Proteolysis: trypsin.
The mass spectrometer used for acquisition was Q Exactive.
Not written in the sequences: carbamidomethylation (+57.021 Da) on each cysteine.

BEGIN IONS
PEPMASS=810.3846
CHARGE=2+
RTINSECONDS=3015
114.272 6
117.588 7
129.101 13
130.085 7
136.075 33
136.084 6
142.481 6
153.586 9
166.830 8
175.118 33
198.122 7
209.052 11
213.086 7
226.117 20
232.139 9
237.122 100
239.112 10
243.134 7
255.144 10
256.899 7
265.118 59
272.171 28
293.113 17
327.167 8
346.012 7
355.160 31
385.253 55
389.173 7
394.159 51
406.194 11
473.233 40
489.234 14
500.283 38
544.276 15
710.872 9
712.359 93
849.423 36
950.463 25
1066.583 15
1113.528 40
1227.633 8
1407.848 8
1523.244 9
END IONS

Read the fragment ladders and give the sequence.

For precursor m/z 810.3846 and charge 2+: neutral mass 1618.755 Da.

The y series is read from the C-terminus and starts from water plus a proton (19.018):
y1 175.118: +156.100 = R
y2 272.171: +97.053 = P
y3 385.253: +113.082 = L/I
y4 500.283: +115.030 = D
y6 712.359: +212.076 = maybe D + P; order not shown
y7 849.423: +137.064 = H
y8 950.463: +101.040 = T
y9 1113.528: +163.065 = Y
The gap from the last y ion to the whole peptide (MH+) is 506.23, which corresponds to a gap, left open

The b ladder begins at 1.007 (a proton) and is read from the N-terminus:
b2 265.118: +264.111 = maybe T + Y; order not shown
b3 394.159: +129.041 = E

From b 394.159, y 1113.528 and the neutral mass: 113.08 = L/I

Together the steps give <gap 264.111>ELYTH<gap 212.076>DLPR, with each open stretch written as its mass. Read L as L or I.

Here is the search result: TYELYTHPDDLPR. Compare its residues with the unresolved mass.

Gap 264.111 -> TY (264.111)
Gap 212.076 -> PD (212.080)
Peptide mass: 1618.763 Da (calculated).

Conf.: 99%
Matched peaks: 237.12 (a2); 712.36 (y6); 265.12 (b2); 385.25 (y3); 394.16 (b3); 1113.53 (y9); 500.28 (y4); 849.42 (y7); 175.12 (y1); 136.08 (imm(Y)); 272.17 (y2); 950.46 (y8); 293.11 (int(YE)); 489.23 (b4-H2O); 406.19 (int(YEL)); 239.11 (int(TH)); 255.14 (y2-NH3); 213.09 (int(PD)); 243.13 (int(EL))